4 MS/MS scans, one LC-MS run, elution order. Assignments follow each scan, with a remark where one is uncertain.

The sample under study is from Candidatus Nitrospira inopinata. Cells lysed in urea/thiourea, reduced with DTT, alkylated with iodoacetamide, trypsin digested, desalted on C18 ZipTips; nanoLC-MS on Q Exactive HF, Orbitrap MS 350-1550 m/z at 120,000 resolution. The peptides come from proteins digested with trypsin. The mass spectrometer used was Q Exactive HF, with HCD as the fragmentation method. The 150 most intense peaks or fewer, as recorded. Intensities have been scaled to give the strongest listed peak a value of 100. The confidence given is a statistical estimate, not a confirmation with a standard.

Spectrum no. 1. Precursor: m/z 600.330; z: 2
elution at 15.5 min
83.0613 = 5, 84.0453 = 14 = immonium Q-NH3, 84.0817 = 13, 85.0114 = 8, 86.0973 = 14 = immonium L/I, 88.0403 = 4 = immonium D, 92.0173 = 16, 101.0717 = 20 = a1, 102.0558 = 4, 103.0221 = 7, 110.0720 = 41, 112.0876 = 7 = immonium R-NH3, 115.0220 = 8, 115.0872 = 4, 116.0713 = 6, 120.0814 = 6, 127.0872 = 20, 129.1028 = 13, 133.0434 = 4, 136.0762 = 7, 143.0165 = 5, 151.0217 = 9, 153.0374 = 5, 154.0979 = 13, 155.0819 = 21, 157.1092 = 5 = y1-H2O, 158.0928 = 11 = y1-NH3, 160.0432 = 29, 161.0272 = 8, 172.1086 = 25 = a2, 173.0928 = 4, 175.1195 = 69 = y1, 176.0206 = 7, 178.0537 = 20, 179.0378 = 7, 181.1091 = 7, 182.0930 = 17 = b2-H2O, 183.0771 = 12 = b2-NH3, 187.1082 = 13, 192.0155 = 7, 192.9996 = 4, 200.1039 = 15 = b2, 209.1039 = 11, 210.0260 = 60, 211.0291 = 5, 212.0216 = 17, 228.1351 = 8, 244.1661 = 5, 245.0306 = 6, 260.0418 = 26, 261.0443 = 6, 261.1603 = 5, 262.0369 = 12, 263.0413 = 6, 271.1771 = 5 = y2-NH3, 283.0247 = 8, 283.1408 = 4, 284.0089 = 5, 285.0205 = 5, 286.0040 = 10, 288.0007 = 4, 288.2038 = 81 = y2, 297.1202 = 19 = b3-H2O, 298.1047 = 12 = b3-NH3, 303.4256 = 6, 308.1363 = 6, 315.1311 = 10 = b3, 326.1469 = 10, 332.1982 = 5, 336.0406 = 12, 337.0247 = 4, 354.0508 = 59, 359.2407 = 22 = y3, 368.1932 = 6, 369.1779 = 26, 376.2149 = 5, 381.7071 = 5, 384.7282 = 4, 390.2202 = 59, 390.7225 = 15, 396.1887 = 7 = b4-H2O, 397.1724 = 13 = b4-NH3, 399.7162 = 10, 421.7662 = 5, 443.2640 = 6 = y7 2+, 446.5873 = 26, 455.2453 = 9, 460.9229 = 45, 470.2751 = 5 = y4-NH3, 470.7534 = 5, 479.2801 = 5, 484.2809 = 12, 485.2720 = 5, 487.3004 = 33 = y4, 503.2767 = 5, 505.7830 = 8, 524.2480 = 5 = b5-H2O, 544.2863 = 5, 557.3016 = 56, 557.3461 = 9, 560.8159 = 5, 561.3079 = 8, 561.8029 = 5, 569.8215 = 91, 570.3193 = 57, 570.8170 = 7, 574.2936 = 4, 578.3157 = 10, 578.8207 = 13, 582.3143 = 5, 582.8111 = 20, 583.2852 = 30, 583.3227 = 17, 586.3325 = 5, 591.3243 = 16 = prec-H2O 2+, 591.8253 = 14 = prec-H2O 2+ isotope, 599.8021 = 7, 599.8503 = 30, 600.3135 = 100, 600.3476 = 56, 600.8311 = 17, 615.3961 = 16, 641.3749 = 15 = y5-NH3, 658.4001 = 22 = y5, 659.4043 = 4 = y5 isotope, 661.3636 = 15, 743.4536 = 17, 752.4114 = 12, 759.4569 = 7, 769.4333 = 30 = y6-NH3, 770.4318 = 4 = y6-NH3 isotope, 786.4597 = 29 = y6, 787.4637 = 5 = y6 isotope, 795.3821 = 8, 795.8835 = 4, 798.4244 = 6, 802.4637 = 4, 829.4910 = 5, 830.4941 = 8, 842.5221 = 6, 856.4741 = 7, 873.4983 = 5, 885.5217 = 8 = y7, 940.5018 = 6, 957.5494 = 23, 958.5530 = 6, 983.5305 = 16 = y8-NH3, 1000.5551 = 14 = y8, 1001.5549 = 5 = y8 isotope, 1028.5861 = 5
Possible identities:
1. QADVQK(+43.01)QALR - strong
Formula: C49H86N18O17 | Protein: Putative Outer membrane efflux protein (NITINOP_0490, A0A0S4KQM6)

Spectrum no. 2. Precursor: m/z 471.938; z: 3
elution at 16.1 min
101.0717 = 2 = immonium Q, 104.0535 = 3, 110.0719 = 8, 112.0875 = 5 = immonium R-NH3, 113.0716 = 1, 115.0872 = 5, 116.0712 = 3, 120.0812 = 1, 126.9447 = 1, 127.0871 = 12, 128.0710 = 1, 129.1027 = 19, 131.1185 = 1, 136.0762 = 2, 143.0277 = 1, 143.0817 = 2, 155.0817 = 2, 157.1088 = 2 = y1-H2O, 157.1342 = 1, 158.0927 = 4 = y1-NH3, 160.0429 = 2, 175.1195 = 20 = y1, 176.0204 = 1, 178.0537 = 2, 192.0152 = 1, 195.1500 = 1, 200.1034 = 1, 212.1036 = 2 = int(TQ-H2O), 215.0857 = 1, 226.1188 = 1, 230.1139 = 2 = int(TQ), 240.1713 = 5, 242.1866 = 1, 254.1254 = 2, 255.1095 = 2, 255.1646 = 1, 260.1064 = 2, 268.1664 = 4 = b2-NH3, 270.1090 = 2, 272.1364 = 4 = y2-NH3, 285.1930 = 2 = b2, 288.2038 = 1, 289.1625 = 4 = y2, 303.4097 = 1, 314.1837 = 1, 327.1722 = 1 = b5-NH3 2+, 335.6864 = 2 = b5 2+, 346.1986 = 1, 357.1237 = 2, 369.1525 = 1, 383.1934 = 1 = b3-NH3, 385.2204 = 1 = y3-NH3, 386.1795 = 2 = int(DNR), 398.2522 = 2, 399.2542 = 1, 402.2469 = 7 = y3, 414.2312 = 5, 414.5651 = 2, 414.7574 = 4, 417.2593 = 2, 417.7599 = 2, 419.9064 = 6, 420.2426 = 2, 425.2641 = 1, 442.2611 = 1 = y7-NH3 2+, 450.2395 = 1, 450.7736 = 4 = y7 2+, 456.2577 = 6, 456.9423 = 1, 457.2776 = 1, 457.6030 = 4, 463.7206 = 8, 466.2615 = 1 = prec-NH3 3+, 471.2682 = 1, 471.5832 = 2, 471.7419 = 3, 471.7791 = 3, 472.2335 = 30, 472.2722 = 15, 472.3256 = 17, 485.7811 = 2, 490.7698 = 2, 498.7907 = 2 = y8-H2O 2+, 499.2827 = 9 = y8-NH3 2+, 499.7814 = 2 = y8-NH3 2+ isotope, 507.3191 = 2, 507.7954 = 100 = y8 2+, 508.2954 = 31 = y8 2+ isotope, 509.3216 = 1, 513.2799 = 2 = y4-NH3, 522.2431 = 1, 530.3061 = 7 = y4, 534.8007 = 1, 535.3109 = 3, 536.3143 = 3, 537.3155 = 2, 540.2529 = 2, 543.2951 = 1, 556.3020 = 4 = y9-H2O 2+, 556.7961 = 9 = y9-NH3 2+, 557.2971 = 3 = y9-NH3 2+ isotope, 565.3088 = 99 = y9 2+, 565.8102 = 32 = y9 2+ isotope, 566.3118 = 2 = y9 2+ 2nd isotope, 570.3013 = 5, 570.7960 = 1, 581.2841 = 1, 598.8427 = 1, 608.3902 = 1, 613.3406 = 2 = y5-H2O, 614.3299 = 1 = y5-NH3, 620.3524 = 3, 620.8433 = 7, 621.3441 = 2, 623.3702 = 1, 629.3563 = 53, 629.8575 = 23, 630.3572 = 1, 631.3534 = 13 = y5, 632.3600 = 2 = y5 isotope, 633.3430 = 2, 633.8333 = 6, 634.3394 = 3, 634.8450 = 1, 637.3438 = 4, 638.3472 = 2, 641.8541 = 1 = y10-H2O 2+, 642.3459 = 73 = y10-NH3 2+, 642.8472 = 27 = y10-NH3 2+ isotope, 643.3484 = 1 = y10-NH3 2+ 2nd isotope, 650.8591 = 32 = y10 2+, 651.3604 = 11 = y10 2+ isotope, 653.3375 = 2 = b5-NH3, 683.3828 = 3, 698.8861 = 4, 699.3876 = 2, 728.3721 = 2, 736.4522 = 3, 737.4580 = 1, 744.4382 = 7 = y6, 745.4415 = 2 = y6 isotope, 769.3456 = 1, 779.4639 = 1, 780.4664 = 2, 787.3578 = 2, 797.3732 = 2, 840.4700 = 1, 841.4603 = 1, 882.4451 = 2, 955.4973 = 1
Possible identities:
1. IK(+43.01)DNRITQINR - moderate
2. (+43.01)-IKDNRITQINR - very weak
These differ only in where the modification sits.
Protein: DUF3386 family protein (NITINOP_3026, A0A0S4KXS5)

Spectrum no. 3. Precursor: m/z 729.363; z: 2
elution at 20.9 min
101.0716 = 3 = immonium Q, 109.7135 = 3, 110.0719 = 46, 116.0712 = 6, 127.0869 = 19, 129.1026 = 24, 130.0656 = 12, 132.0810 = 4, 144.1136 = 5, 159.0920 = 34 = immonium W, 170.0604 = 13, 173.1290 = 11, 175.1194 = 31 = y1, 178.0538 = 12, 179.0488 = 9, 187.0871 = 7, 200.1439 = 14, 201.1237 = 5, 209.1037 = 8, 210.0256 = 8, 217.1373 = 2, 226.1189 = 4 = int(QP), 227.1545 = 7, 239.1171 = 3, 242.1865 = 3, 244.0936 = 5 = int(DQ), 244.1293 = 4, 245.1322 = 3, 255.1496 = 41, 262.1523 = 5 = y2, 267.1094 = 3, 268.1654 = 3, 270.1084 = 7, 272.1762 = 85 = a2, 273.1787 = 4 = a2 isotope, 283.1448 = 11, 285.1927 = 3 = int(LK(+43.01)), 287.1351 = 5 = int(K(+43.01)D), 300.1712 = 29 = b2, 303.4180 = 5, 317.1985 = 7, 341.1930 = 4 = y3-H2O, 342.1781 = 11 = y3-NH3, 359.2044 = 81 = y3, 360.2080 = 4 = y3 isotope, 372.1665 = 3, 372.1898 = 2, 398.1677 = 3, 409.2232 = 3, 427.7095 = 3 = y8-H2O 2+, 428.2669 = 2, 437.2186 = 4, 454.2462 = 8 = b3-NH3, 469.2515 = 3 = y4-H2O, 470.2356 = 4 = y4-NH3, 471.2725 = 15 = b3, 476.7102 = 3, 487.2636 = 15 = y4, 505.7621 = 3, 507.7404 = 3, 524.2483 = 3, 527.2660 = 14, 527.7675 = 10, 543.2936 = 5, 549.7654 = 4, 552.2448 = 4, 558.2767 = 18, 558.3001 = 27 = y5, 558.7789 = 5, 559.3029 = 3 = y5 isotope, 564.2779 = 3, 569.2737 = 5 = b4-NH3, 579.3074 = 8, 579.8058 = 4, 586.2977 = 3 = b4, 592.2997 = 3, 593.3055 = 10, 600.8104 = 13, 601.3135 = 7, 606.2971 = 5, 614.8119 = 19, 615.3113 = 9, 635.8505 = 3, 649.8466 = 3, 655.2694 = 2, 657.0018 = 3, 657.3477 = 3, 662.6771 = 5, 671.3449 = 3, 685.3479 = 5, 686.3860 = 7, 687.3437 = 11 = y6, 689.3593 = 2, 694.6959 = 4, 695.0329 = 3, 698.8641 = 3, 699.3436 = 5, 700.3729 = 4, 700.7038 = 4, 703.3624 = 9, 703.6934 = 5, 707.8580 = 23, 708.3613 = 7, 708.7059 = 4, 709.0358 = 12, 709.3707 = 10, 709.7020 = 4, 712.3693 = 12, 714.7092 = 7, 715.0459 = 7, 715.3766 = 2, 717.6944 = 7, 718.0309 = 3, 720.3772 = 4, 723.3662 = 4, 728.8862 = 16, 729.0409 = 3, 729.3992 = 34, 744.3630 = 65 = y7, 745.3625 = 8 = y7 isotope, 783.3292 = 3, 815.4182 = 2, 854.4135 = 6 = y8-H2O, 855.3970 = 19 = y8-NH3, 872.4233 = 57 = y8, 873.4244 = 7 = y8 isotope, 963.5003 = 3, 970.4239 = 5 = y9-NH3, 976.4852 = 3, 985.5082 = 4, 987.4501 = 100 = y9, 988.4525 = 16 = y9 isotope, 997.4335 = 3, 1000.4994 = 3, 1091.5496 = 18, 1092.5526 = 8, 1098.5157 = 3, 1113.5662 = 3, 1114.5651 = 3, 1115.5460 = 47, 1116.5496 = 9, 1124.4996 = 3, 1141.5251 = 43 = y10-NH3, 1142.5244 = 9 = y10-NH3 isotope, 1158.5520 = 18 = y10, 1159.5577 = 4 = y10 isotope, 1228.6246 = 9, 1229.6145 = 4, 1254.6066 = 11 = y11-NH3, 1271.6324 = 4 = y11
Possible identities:
1. WLK(+43.01)DQGEAQPSR - strong
Formula: C62H96N20O21 | Protein: Putative Fumarylacetoacetase (NITINOP_0951, A0A0S4KU24)

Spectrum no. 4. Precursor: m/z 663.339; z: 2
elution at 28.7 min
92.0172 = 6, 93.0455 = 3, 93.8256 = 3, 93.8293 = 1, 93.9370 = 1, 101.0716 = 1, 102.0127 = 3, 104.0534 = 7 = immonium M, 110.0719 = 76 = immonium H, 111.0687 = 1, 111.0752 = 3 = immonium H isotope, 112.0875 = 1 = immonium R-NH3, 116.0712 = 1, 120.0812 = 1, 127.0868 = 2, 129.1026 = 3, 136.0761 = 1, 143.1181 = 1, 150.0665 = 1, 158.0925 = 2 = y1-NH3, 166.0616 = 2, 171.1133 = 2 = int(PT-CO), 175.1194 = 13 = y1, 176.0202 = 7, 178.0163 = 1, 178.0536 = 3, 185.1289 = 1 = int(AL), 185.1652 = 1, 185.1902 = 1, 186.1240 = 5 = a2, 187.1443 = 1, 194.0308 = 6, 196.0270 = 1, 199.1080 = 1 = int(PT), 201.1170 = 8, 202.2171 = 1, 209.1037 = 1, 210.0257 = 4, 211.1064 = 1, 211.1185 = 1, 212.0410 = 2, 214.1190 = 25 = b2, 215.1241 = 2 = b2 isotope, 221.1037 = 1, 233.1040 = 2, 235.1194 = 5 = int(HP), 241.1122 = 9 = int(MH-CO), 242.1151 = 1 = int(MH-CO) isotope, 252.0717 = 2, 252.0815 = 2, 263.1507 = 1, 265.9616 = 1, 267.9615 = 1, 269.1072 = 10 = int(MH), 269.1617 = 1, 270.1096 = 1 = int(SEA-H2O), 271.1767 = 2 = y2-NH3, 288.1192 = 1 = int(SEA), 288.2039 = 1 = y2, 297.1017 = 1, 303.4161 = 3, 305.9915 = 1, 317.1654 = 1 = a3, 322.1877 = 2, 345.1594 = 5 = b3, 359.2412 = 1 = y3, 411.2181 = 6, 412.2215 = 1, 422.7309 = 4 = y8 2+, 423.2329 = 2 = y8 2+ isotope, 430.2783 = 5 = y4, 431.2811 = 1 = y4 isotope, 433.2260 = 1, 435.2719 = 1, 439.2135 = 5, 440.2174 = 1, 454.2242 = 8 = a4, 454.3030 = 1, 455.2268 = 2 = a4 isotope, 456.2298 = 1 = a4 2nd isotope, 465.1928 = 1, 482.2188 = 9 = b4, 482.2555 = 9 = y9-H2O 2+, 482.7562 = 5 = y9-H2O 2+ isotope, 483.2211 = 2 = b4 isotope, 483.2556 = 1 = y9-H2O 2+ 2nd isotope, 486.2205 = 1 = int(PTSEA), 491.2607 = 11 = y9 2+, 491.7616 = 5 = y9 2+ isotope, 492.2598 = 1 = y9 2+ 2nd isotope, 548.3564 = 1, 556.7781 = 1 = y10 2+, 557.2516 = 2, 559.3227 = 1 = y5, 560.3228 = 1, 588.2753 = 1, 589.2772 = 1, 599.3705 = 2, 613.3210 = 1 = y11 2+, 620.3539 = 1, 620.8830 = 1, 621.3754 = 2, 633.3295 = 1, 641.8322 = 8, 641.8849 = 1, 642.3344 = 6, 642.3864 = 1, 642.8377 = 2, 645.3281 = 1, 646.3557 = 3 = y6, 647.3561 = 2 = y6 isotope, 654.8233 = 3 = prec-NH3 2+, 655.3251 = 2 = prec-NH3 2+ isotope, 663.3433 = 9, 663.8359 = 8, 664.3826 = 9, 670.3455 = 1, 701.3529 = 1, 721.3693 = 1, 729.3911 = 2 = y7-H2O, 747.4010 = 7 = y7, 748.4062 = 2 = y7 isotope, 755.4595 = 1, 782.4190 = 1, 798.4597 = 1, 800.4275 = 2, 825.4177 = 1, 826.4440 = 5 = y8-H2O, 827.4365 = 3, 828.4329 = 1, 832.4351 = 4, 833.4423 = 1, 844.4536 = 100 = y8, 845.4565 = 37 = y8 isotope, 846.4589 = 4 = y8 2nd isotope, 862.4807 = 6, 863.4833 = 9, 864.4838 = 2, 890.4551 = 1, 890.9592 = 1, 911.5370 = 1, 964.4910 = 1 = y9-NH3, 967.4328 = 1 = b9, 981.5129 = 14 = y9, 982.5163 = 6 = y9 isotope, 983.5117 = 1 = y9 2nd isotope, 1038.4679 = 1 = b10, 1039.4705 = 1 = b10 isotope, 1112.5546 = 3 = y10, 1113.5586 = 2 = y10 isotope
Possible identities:
1. (+43.01)-GIMHPTSEAALR - strong
Formula: C55H92N18O18S | Protein: Glutamate--tRNA ligase (gltX, A0A0S4KQP0)